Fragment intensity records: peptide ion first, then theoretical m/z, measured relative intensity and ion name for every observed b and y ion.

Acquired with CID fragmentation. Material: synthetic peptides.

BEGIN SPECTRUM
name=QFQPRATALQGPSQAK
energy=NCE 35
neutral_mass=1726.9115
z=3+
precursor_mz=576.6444
"m/z (Th)","relative abundance","label"
"1198.633","1","b11+"
"1141.611","1","b10+"
"1071.579","1","y11+"
"1013.553","10","b9+"
"1000.542","1","y10+"
"900.469","10","b8+"
"899.495","6","y9+"
"829.432","7","b7+"
"828.457","11","y8+"
"800.434","10","y15++"
"791.410","21","b15++"
"755.892","7","b14++"
"728.384","21","b6+"
"726.900","100","y14++"
"715.373","77","y7+"
"691.862","4","b13++"
"662.870","128","y13++"
"657.347","2","b5+"
"648.346","1","b12++"
"614.344","4","y12++"
"599.820","28","b11++"
"587.315","188","y6+"
"571.309","999","b10++"
"530.293","73","y5+"
"507.280","39","b9++"
"500.775","7","y10++"
"450.738","14","b8++"
"433.241","51","y4+"
"415.219","9","b7++"
"414.732","17","y8++"
"404.193","13","b3+"
"358.190","28","y7++"
"346.208","5","y3+"
"329.177","3","b5++"
"294.161","10","y6++"
"276.134","11","b2+"
"265.650","13","y5++"
"218.150","7","y2+"
"217.124","1","y4++"
END SPECTRUM

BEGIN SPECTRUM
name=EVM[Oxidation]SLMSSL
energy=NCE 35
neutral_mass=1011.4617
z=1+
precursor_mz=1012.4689
"m/z (Th)","relative abundance","label"
"883.426","10","y8+"
"881.374","834","b8+"
"794.342","678","b7+"
"784.358","136","y7+"
"707.310","999","b6+"
"637.323","83","y6+"
"576.270","400","b5+"
"550.291","40","y5+"
"463.186","47","b4+"
"437.206","17","y4+"
"376.154","58","b3+"
"306.166","3","y3+"
END SPECTRUM

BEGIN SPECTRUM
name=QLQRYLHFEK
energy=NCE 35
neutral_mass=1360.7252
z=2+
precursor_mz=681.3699
"m/z (Th)","relative abundance","label"
"1233.674","24","y9+"
"1215.627","62","b9+"
"1120.590","56","y8+"
"1086.584","279","b8+"
"992.531","47","y7+"
"939.516","593","b7+"
"836.430","61","y6+"
"802.457","496","b6+"
"689.373","52","b5+"
"673.367","999","y5+"
"617.341","472","y9++"
"608.317","738","b9++"
"560.283","299","y4+"
"543.796","389","b8++"
"526.310","75","b4+"
"496.769","4","y7++"
"470.262","357","b7++"
"423.224","360","y3+"
"401.732","8","b6++"
"370.208","10","b3+"
"345.190","5","b5++"
"337.187","3","y5++"
"276.155","85","y2+"
"242.150","7","b2+"
END SPECTRUM

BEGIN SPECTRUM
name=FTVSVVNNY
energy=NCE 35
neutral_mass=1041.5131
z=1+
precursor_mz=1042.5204
"m/z (Th)","relative abundance","label"
"895.452","12","y8+"
"861.446","999","b8+"
"794.404","390","y7+"
"747.404","514","b7+"
"695.336","634","y6+"
"633.361","610","b6+"
"608.304","293","y5+"
"534.292","406","b5+"
"509.235","709","y4+"
"435.224","59","b4+"
"410.167","164","y3+"
"348.192","67","b3+"
"296.124","29","y2+"
END SPECTRUM

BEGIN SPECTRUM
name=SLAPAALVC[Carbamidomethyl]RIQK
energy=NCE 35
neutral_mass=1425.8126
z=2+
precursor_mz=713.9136
"m/z (Th)","relative abundance","label"
"1280.714","60","b12+"
"1226.704","14","y11+"
"1155.667","132","y10+"
"1152.656","84","b11+"
"1058.614","21","y9+"
"1039.572","21","b10+"
"987.577","81","y8+"
"916.540","152","y7+"
"883.471","23","b9+"
"803.456","157","y6+"
"723.440","4","b8+"
"704.387","469","y5+"
"670.398","59","y12++"
"640.861","22","b12++"
"624.372","40","b7+"
"613.856","362","y11++"
"578.337","999","y10++"
"544.357","44","y4+"
"529.811","25","y9++"
"520.289","13","b10++"
"511.287","34","b6+"
"494.292","27","y8++"
"440.250","23","b5+"
"402.231","6","y6++"
"388.255","15","y3+"
"369.213","13","b4+"
"275.171","12","y2+"
"272.160","11","b3+"
END SPECTRUM

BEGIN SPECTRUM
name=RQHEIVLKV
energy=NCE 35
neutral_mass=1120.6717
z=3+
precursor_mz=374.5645
"m/z (Th)","relative abundance","label"
"876.505","153","b7+"
"837.519","2","y7+"
"763.421","158","b6+"
"700.460","71","y6+"
"664.353","62","b5+"
"571.418","333","y5+"
"551.268","239","b4+"
"502.804","173","b8++"
"458.334","473","y4+"
"438.756","280","b7++"
"422.226","636","b3+"
"419.263","102","y7++"
"382.214","434","b6++"
"359.265","485","y3+"
"350.734","34","y6++"
"332.680","768","b5++"
"286.213","81","y5++"
"285.167","107","b2+"
"276.138","999","b4++"
"246.181","218","y2+"
"229.670","56","y4++"
"211.617","188","b3++"
"180.136","23","y3++"
"143.087","7","b2++"
"118.086","80","y1+"
END SPECTRUM

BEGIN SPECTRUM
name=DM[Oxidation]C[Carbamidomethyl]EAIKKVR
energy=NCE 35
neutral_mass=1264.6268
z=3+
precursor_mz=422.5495
"m/z (Th)","relative abundance","label"
"864.359","1","b7+"
"736.264","8","b6+"
"714.498","8","y6+"
"643.461","7","y5+"
"623.180","11","b5+"
"575.807","27","y9++"
"552.143","16","b4+"
"546.265","33","b9++"
"530.377","47","y4+"
"502.289","999","y8++"
"496.731","18","b8++"
"432.683","17","b7++"
"423.100","2","b3+"
"422.274","2","y7++"
"357.753","120","y6++"
"322.234","28","y5++"
"274.187","36","y2+"
"265.692","36","y4++"
"263.070","53","b2+"
"201.645","10","y3++"
"175.119","46","y1+"
END SPECTRUM

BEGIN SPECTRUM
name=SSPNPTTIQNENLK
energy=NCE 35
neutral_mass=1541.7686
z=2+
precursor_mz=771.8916
"m/z (Th)","relative abundance","label"
"1396.670","9","b13+"
"1368.712","5","y12+"
"1283.586","6","b12+"
"1271.659","13","y11+"
"1169.543","9","b11+"
"1157.616","226","y10+"
"1060.563","15","y9+"
"1040.501","4","b10+"
"959.516","40","y8+"
"926.458","11","b9+"
"858.468","66","y7+"
"798.399","22","b8+"
"745.384","123","y6+"
"728.376","47","y13++"
"685.315","999","b7+"
"684.859","863","y12++"
"617.325","39","y5+"
"584.267","9","b6+"
"579.312","46","y10++"
"503.282","10","y4+"
"483.220","4","b5+"
"429.738","1","y7++"
"386.167","23","b4+"
"374.240","11","y3+"
"272.124","1","b3+"
"260.197","2","y2+"
END SPECTRUM

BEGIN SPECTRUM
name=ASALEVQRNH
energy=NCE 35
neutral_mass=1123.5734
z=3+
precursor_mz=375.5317
"m/z (Th)","relative abundance","label"
"855.468","1","b8+"
"782.390","1","y6+"
"699.367","1","b7+"
"653.348","2","y5+"
"571.309","1","b6+"
"554.279","3","y4+"
"527.275","180","y9++"
"483.759","999","y8++"
"472.240","3","b5+"
"448.241","146","y7++"
"428.238","2","b8++"
"426.221","4","y3+"
"391.699","62","y6++"
"343.198","7","b4+"
"327.178","20","y5++"
"277.643","1","y4++"
"270.120","1","y2+"
"230.114","5","b3+"
"159.076","74","b2+"
"156.077","4","y1+"
END SPECTRUM